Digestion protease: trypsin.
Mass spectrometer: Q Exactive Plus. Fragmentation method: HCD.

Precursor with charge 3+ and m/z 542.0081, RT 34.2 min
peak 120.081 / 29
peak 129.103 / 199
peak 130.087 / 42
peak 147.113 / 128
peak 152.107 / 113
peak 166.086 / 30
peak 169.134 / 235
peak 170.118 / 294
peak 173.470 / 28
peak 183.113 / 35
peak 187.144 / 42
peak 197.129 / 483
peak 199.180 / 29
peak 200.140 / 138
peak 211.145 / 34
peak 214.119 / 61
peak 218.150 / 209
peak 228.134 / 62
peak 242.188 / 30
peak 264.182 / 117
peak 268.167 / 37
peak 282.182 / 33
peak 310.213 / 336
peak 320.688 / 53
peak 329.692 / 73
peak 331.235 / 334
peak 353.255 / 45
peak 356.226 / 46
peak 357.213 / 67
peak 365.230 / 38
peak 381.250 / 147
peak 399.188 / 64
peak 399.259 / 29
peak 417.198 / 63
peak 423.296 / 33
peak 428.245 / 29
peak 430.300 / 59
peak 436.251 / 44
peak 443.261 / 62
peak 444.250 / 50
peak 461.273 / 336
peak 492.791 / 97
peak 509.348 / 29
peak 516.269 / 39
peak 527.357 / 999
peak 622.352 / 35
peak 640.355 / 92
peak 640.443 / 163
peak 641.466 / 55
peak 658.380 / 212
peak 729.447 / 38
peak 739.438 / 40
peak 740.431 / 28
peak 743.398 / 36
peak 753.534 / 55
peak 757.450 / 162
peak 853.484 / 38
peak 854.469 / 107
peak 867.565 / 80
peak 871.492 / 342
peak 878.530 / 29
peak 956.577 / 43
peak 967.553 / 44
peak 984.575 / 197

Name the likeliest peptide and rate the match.
KLDSK[hydroxyisobutyryl]VNIIPVIAK, 0.90

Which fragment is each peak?
527.36  y5
197.13  internal PV
871.49  b7
310.21  internal IPV
331.24  y3
169.13  internal PV-CO
658.38  b5
218.15  y2
129.10  y1-H2O
984.58  b8
640.44  y6
757.45  b6
381.25  internal PVIA
200.14  y2-H2O
147.11  y1
264.18  y5++
854.47  b7-NH3
492.79  b8++
867.57  y8
329.69  b5++
357.21  b3
399.19  internal DSK[hydroxyisobutyryl]-H2O
417.20  internal DSK[hydroxyisobutyryl]
228.13  internal NI
214.12  internal VN
430.30  y4
753.53  y7
320.69  b5-H2O++
444.25  b4
436.25  b7++
967.55  b8-NH3
956.58  a8
130.09  y1-NH3
516.27  internal DSK[hydroxyisobutyryl]V
853.48  b7-H2O
211.15  internal IP
423.30  internal IIPV
242.19  b2
740.43  b6-NH3

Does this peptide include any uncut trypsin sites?
The missed-cleavage count is 1, with no cut after K1.

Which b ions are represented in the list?
b2, b3, b4, b5, b6, b7 and b8.

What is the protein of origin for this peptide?
Septin-6 (Septin6, Q9R1T4), residues 172 to 185.